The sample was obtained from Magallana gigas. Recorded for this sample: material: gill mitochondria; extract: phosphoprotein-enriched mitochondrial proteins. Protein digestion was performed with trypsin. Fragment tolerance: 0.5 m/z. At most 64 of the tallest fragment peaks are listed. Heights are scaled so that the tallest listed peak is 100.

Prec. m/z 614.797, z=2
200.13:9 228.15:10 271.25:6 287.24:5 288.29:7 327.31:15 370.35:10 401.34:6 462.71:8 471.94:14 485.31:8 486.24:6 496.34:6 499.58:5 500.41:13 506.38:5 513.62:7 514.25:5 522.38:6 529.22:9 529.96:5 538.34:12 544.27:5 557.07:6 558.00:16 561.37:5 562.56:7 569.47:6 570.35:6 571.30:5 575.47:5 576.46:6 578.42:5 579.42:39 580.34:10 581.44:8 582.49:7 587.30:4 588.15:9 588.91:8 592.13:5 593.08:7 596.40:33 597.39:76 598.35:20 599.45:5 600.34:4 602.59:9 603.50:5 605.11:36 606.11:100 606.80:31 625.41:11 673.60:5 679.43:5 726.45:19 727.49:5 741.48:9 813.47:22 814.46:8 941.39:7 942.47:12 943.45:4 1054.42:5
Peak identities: 288.29 = y(2) +LR, 401.34 = y(3) +I, 538.34 = y(4) +H, 625.41 = y(5) +S, 726.45 = y(6) +T, 813.47 = y(7) +S, 942.47 = y(8) +E, 471.94 = y(8)++, 529.22 = y(9)++ +D, 558.00 = y(10)++ +G, 287.24 = b(3) +NGD, 941.39 = b(9), 1054.42 = b(10) +L, 271.25 = y(2)-NH3, 587.30 = b(6)-NH3, 606.11 = prec-H2O++, 727.49 = y(6) 13C, 814.46 = y(7) 13C, 943.45 = y(8) 13C
Candidate peptides:
#1 NGDESTSHILR (confidence 99%)
Mods: none
Monoisotopic mass: 1227.5844 Da
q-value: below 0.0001
Observed mass: 1227.579 Da